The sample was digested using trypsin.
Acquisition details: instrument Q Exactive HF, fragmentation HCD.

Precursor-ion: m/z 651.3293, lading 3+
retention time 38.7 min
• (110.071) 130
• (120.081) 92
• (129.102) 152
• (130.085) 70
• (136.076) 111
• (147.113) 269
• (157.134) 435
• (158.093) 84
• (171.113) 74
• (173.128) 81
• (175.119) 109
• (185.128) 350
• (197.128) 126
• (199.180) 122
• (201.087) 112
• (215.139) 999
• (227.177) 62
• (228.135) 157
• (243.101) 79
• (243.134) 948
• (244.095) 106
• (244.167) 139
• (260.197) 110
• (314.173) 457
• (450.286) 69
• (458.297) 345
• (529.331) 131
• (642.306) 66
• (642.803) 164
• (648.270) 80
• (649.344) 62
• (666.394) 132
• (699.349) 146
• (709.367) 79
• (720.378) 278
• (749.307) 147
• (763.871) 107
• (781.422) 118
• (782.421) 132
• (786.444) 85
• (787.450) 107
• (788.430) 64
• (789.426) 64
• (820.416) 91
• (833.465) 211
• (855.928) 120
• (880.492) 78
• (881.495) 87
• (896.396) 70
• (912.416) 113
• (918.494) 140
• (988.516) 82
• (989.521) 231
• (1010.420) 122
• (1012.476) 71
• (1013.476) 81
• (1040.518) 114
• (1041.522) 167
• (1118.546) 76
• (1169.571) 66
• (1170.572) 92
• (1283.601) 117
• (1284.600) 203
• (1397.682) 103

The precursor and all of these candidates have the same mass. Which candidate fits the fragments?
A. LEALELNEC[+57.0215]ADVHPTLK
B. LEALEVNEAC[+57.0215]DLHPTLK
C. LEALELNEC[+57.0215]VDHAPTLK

C, which is LEALELNEC[+57.0215]VDHAPTLK.

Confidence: high, 99%
Peak identities: 110.07 = imm(H) | 129.10 = y1-H2O | 130.09 = y1-NH3 | 147.11 = y1 | 157.13 = internal AL-CO | 185.13 = internal AL | 201.09 = internal EA | 215.14 = a2 | 228.14 = internal LN | 243.13 = b2 | 244.10 = internal NE | 260.20 = y2 | 314.17 = b3 | 458.30 = y4 | 529.33 = y5 | 642.31 = y11++ | 666.39 = y6 | 781.42 = y7 | 880.49 = y8 | 881.50 = y8 13C | 1040.52 = y9 | 1169.57 = y10 | 1170.57 = y10 13C | 1283.60 = y11